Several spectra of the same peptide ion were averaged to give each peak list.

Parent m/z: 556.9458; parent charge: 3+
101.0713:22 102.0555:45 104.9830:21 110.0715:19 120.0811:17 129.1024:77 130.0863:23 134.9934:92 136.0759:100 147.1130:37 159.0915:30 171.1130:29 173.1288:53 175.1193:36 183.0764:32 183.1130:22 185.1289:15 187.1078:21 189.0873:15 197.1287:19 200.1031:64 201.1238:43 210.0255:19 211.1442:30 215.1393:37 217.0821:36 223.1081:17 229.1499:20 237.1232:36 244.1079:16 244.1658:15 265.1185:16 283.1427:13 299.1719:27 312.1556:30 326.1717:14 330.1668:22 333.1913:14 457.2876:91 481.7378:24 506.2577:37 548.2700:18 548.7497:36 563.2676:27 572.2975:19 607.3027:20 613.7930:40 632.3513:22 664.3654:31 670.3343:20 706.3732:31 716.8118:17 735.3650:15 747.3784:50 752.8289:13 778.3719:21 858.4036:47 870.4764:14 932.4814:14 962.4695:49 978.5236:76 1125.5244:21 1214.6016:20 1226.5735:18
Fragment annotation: [(101.0713, "imm Q"), (102.0555, "imm E"), (129.1024, "y_1-H2O"), (130.0863, "y_1-NH3"), (136.0759, "imm Y"), (147.1130, "y_1"), (159.0915, "imm W"), (173.1288, "a_2"), (183.1130, "b_2-H2O"), (201.1238, "b_2"), (312.1556, "b_3-H2O"), (330.1668, "b_3"), (333.1913, "y_2"), (481.7378, "y_8^2"), (563.2676, "y_9^2"), (613.7930, "y_10^2"), (632.3513, "y_5"), (670.3343, "y_11^2"), (747.3784, "y_6"), (778.3719, "y_13^2"), (858.4036, "y_7-NH3"), (962.4695, "y_8"), (1125.5244, "y_9"), (1226.5735, "y_10")]
Likeliest peptide: LSEITYSQN[Deamidated]GKNWK
Est. probability: 0.98
Runners-up: nothing close
Monoisotopic mass: 1667.8155 Da; Share of listed intensity explained: 43%; Protein: Outer-membrane lipoprotein LolB (lolB, P61320); Position in protein: 157-170; Species: Escherichia coli; Residues the ladder does not order: S7-Q8, G10-N12

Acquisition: Organism: Escherichia coli. Spectra were acquired by HCD fragmentation.